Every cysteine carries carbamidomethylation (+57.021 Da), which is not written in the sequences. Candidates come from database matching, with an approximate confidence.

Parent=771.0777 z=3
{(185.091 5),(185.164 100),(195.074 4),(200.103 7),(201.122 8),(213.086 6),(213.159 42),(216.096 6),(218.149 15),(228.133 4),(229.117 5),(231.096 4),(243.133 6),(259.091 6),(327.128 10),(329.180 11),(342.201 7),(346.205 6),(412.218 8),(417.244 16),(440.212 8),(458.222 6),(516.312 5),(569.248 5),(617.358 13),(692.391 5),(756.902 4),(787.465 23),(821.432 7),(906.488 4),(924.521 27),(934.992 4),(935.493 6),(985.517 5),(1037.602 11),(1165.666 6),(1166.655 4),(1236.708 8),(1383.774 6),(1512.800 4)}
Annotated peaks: {"a2": 185.164, "int. AQ": 200.103, "y2-NH3": 201.122, "int. ET-H2O": 213.086, "b2": 213.159, "int. TGG": 216.096, "y2": 218.149, "int. GGL": 228.133, "int. VE": 229.117, "int. ET": 231.096, "int. LE": 243.133, "int. EE": 259.091, "y3-NH3": 329.180, "b3": 342.201, "y3": 346.205, "y4": 417.244, "y5": 516.312, "y6": 617.358, "y13++": 692.391, "y14++": 756.902, "y8": 787.465, "y15++": 821.432, "y17++": 906.488, "y9": 924.521, "y18++": 934.992, "y18++ 13C": 935.493, "y19++": 985.517, "y10": 1037.602, "y11": 1165.666, "y12": 1236.708, "y13": 1383.774, "y14": 1512.800}
Best match: LVETGGLEEFAQLHGITVAQAK
Probability: 99%
Could also be: none
PTMs: none
Elemental formula: C103H167N27O33
Theoretical neutral mass: 2310.2220 Da
Mass error: -4.6 ppm
Matched intensity: 88%
Bond coverage: 17 of 21
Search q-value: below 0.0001
Protein match: Uncharacterized protein (NITMOv2_2441, A0A0K2GDA6)
Taxon: Nitrospira moscoviensis
Order taken from the database: L1-V2, G6-L7, G15-I16, A21-K22

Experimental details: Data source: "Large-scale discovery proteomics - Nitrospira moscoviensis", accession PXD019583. The sample derives from Nitrospira moscoviensis. Sample conditions: run type: fraction series; strain: M-1; genome: NZ_CP011801.1; material: cells; medium: NOB mineral salts medium with nitrite; setting: membrane bioreactor, steady state; extract: soluble protein fraction, high pH reversed-phase fractionated; fraction: high pH fraction 6. Digestion protease: trypsin. Acquired on Q Exactive.